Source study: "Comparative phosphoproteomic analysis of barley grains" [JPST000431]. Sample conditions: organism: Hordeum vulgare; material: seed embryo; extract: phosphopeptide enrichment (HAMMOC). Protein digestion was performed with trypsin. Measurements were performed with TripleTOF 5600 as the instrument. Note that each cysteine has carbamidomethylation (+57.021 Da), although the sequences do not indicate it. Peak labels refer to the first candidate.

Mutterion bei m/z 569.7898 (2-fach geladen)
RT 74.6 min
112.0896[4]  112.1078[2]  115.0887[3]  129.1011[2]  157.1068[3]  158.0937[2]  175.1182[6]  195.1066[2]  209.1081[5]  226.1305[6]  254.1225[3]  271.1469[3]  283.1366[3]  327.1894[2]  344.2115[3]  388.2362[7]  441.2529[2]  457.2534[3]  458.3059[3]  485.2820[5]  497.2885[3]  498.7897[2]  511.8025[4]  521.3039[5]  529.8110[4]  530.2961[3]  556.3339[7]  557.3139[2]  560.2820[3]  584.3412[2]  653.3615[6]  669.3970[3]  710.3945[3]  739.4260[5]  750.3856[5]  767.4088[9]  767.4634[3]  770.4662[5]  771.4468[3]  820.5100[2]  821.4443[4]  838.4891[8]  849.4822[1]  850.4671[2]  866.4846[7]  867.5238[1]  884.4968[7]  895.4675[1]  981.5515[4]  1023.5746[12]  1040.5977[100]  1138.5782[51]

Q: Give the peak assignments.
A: [(175.1182, "y1"), (388.2362, "y4"), (271.1469, "b2"), (485.2820, "b4"), (584.3412, "b5"), (157.1068, "y1-H2O"), (158.0937, "y1-NH3"), (457.2534, "y5-H3PO4"), (669.3970, "y7-H3PO4"), (770.4662, "y8-H3PO4"), (884.4968, "y9-H3PO4"), (254.1225, "b2-NH3"), (653.3615, "b6-H3PO4"), (327.1894, "b6-H3PO4 2+"), (710.3945, "b7-H3PO4"), (767.4088, "b8-H3PO4"), (866.4846, "b9-H3PO4")]

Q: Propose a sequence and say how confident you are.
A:
#1 RNTLVS[+79.9663]GGVR (very high, 99%)

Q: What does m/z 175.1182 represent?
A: m/z: 175.1182 | Ion: y1 | Description: the last residue (R), charge 1+